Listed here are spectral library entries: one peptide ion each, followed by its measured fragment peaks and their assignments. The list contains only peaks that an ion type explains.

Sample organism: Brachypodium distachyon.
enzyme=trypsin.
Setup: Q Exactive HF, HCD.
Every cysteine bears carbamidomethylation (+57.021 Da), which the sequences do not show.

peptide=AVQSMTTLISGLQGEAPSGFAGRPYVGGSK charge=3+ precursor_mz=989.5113
1379.709;100 y14
1011.508;93 y21^2
143.118;64 a2
1068.053;60 y22^2
299.170;49 b3
171.113;49 b2
129.102;44 y1-H2O
967.988;39 y20^2
1450.748;38 y15
386.206;36 b4
1636.804;35 y17
368.192;35 b4-H2O
348.188;34 y4
1225.657;33 y25^2
136.076;26 Imm-Y
690.354;26 y14^2
707.374;26 y7
818.907;25 y17^2
882.939;24 y18^2
1124.585;24 y23^2
725.878;24 y15^2
198.088;23 int(QS-H2O)
216.097;23 int(QS)
499.233;22 b5-H2O
814.414;21 b8-H2O
1175.105;19 y24^2
1764.843;16 y18
701.331;16 b7-H2O
Chance of being right: 99%

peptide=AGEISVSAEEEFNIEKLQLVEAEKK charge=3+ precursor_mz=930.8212
258.109;100 b3
129.066;37 b2
1210.639;36 y21^2
1117.587;34 y19^2
129.102;25 y1-H2O
343.197;20 y6-H2O^2
187.071;16 int(GE)
371.191;16 b4
275.209;16 y2
604.329;14 y5
1167.135;12 y20^2
458.223;11 b5
703.394;11 y6
1074.058;11 y18^2
816.476;11 y7
230.114;11 a3
1314.748;10 y11
475.286;10 y4
1057.604;8 y9
539.281;8 b6-H2O
440.213;8 b5-H2O
243.134;8 int(EI)
1038.537;7 y17^2
404.246;7 y3
300.156;7 int(GEI)
944.534;6 y8
Chance of being right: 99%